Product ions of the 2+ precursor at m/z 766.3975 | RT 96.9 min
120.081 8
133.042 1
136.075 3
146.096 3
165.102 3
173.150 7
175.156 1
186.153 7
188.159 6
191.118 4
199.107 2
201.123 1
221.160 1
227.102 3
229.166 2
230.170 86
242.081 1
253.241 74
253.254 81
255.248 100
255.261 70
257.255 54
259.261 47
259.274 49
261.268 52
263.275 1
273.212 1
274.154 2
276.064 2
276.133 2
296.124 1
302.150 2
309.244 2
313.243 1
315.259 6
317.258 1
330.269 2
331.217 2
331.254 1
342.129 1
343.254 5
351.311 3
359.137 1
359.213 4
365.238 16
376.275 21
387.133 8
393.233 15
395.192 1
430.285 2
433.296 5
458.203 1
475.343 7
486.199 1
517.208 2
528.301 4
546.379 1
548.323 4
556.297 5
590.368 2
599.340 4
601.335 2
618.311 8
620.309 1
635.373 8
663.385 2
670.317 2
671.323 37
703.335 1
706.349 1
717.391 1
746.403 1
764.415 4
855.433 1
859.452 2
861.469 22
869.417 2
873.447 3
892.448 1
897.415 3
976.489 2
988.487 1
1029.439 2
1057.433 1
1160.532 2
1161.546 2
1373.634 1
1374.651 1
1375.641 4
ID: (tmt)-YYDPEC(cam)VK(tmt) (confident, 99%)
Mods: a TMT 6/10/11-plex tag on the N-terminus, carbamidomethylation on C6 and a TMT 6/10/11-plex tag on K8
Calculated mass: 1530.7794 Da
Intensity explained: 26%
Bond coverage: 7 of 7
From protein: Large ribosomal subunit protein uL15m (MGAL_10B033426, A0A8B6GCM0)
Position in protein: 178-185
Species: Mytilus galloprovincialis
Measured neutral mass: 1530.780 Da
Assigned peaks: 133.042: immonium C(cam), 136.075: immonium Y, 230.170: whole tag, 365.238: a1, 376.275: y1, 393.233: b1, 475.343: y2, 528.301: a2, 556.297: b2, 635.373: y3, 671.323: b3, 746.403: y4-H2O, 764.415: y4, 861.469: y5, 869.417: a5, 897.415: b5, 976.489: y6

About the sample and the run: Sample source (organism): Mytilus galloprovincialis. Experimental condition: material: oocytes; multiplexed conditions: seawater control, DMSO 1.5 M, ethylene glycol 1.5 M, each cryoprotectant with flash freezing or monitored slow freezing; fraction: 3. Proteins were digested with trypsin. The instrument used was LTQ Orbitrap Elite.